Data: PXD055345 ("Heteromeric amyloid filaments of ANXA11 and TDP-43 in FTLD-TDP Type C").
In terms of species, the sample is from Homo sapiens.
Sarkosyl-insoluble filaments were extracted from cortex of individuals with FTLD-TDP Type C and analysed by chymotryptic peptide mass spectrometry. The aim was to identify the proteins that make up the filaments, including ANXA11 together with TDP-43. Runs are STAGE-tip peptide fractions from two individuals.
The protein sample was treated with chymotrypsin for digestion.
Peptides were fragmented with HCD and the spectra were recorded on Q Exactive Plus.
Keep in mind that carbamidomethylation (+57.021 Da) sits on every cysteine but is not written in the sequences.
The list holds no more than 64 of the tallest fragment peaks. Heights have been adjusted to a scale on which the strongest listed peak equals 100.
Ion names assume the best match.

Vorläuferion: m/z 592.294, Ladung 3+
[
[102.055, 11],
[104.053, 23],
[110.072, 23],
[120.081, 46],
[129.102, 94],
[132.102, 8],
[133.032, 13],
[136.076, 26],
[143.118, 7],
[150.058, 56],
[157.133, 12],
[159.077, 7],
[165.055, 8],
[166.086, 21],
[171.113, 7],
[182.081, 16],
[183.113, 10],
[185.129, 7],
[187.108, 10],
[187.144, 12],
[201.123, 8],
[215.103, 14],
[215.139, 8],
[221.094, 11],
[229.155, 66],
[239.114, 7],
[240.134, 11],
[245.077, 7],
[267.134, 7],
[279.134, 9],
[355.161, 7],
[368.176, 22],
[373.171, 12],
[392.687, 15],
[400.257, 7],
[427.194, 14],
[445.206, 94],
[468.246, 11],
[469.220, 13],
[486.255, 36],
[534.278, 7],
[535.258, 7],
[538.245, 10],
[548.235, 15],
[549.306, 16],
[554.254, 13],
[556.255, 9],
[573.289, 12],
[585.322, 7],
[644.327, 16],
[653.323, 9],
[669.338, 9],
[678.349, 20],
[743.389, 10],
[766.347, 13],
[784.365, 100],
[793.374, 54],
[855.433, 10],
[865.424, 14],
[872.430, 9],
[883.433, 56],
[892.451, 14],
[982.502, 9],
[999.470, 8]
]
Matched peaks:
| m/z | ion |
|---|---|
| 784.365 | b7 |
| 150.058 | y1 |
| 883.433 | b8 |
| 793.374 | y7 |
| 486.255 | internal DEKI |
| 104.053 | immonium M |
| 110.072 | immonium H |
| 368.176 | b3 |
| 678.349 | y6 |
| 549.306 | y5 |
| 392.687 | b7²⁺ |
| 892.451 | y8 |
| 865.424 | b8-H2O |
| 469.220 | b4 |
| 373.171 | internal DEK |
| 221.094 | y2 |
| 102.055 | immonium E |
| 855.433 | a8 |
| 538.245 | b5-H2O |
| 556.255 | b5 |
| 982.502 | b9 |
| 669.338 | b6 |
| 400.257 | internal KISA |
| 355.161 | internal DEK-H2O |
Proposed peptide: MVHTSLDVVDEKISAM [99%]
Modified residues: none; Formula: C75H127N19O26S2; Protein: Trafficking protein particle complex subunit 2-like protein (TRAPPC2L, Q9UL33); Location: 31-46; Observed mass: 1773.860 Da